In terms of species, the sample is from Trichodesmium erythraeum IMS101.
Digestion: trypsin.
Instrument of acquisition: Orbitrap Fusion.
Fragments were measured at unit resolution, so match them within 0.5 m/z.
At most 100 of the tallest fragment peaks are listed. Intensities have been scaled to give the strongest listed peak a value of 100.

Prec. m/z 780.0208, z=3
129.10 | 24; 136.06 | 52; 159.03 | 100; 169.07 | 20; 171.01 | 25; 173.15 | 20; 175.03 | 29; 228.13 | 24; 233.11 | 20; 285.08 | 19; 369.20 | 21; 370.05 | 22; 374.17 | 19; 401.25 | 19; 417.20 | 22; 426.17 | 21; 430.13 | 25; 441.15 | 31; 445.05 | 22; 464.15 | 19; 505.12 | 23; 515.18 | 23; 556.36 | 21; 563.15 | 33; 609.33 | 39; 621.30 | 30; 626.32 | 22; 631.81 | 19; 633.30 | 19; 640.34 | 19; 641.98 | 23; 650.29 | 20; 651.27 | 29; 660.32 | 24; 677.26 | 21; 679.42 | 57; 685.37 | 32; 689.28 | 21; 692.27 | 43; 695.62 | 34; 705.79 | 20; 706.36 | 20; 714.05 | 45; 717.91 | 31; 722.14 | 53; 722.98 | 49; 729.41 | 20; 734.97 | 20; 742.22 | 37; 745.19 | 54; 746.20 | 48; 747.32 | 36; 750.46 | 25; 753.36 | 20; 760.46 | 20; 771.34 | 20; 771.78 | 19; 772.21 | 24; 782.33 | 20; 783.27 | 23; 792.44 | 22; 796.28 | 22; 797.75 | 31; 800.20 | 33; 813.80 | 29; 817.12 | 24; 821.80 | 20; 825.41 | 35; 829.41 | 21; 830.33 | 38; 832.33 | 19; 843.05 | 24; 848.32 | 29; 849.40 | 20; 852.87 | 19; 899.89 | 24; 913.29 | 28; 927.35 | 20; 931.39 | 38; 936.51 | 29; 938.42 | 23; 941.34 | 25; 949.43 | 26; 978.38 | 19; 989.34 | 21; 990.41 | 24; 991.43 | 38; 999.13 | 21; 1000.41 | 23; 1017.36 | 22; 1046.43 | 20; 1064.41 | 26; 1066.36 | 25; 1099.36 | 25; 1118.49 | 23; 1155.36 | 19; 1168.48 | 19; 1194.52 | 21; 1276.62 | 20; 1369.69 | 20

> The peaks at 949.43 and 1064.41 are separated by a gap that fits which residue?
The step is 114.98; aspartate (D) has residue mass 115.03 and matches it.

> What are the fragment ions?
y1: 175.03
y7: 848.32
y8: 949.43
y9: 1064.41
y16²⁺: 991.43
b2: 171.01
b3: 228.13
b6: 651.27
b12²⁺: 695.62
y6-H2O: 729.41
y9-H2O: 1046.43
b6-H2O: 633.30
b8-H2O: 829.41
b14²⁺ or y13²⁺: 796.28
imm W: 159.03
y7 iso1: 849.40

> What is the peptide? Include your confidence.
#1 GLGEM[Oxidation]M[Oxidation]PVQLWDTTMNPETR	very strong, 99%

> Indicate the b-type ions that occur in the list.
b2, b3, b6 and b12.

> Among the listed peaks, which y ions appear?
y1, y7, y8, y9 and y16.